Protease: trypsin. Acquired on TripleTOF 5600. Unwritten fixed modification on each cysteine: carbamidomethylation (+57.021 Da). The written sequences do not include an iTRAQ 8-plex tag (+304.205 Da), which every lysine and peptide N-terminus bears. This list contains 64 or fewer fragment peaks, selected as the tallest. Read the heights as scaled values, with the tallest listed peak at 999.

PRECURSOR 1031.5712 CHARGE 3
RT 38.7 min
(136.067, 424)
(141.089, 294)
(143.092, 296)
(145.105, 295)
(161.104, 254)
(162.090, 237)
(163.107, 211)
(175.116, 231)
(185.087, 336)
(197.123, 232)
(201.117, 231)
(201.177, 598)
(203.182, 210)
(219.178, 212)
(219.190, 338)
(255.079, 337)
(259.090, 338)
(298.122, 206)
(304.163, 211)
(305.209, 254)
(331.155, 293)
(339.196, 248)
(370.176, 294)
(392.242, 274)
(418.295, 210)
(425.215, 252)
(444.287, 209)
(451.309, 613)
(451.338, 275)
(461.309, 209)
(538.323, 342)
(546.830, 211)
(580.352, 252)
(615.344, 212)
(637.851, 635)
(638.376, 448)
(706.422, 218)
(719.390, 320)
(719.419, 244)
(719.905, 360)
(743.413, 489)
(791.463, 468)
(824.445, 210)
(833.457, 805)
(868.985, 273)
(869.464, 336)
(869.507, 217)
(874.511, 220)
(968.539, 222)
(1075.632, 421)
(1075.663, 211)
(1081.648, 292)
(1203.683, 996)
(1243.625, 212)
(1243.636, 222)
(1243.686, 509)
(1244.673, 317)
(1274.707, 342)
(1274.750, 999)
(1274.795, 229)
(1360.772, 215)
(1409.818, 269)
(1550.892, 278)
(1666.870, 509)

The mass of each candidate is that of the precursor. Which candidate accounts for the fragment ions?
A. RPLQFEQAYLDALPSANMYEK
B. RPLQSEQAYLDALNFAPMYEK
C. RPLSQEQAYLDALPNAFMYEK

A, which is RPLQFEQAYLDALPSANMYEK. Counting the matched b and y ions gives 12 for A, 3 for B and 3 for C.

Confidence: secure
Assigned peaks:
cleaved tag	305.209
b1	461.309
b6²⁺	538.323
y2	580.352
b8²⁺	637.851
b9²⁺	719.390
y3	743.413
b11-H2O²⁺	824.445
b11²⁺	833.457
b6	1075.632
b7	1203.683
y8	1243.625
b8	1274.707
b10	1550.892